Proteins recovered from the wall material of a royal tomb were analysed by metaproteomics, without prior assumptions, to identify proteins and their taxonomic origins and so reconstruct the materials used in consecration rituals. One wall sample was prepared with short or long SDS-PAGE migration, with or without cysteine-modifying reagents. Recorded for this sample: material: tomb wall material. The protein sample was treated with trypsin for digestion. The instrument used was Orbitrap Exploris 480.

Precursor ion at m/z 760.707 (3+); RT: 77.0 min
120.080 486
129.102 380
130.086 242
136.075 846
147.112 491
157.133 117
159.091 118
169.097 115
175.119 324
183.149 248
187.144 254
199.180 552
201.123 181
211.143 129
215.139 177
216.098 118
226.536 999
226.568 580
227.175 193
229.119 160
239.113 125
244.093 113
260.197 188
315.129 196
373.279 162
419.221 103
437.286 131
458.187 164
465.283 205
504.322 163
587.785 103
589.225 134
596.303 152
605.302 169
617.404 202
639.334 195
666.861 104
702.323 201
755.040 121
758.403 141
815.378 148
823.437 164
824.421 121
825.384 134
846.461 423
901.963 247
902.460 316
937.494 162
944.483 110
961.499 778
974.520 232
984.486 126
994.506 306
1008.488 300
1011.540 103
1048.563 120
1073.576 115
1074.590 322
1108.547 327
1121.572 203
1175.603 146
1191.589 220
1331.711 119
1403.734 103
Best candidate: QDAYGETLAEEVKANLEGAGSK
Posterior probability: 0.90
Modifications: none; Formula: C96H154N26O38; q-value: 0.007; Observed mass: 2279.099 Da
Labelled peaks: y1-H2O 129.102, y1-NH3 130.086, imm Y 136.075, y1 147.112, a2 216.098, b2 244.093, b3 315.129, y5 419.221, parent-NH3+++ 755.040, y15++ 758.403, y18++ 901.963, y18++ M+1 902.460, y10 974.520, y11 1073.576